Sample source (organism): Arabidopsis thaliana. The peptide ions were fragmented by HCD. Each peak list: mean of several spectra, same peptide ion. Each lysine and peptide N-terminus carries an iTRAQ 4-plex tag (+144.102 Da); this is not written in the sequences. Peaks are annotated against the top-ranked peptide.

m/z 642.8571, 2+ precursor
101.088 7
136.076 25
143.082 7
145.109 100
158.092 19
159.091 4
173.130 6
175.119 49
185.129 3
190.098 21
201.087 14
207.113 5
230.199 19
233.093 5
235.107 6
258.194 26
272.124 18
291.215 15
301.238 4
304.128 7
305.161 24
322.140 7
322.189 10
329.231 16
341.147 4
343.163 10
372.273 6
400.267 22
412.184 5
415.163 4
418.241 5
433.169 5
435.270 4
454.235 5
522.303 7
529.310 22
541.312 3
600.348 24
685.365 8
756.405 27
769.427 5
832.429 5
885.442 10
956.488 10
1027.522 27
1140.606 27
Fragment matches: 175.119 -> y1, 322.189 -> y2, 435.270 -> y3, 522.303 -> y4, 685.365 -> y5, 756.405 -> y6, 885.442 -> y7, 956.488 -> y8, 1027.522 -> y9, 258.194 -> b1, 329.231 -> b2, 400.267 -> b3, 529.310 -> b4, 600.348 -> b5, 158.092 -> y1-NH3, 305.161 -> y2-NH3, 418.241 -> y3-NH3, 832.429 -> b7-H2O, 230.199 -> a1, 301.238 -> a2, 372.273 -> a3, 143.082 -> internal-AA, 201.087 -> internal-AE, 207.113 -> internal-AY-CO, 235.107 -> internal-AY, 272.124 -> internal-AAE, 304.128 -> internal-AYS-H2O, 322.140 -> internal-AYS, 343.163 -> internal-AAEA, 136.076 -> imm Y, 145.109 -> intact tag
Match: LAAEAYSIFR 0.99
Molecular formula: C57[13C]3H93N14[15N]O16 | Calculated mass: 1283.6996 Da | Explained intensity: 82% | Order taken from the database: none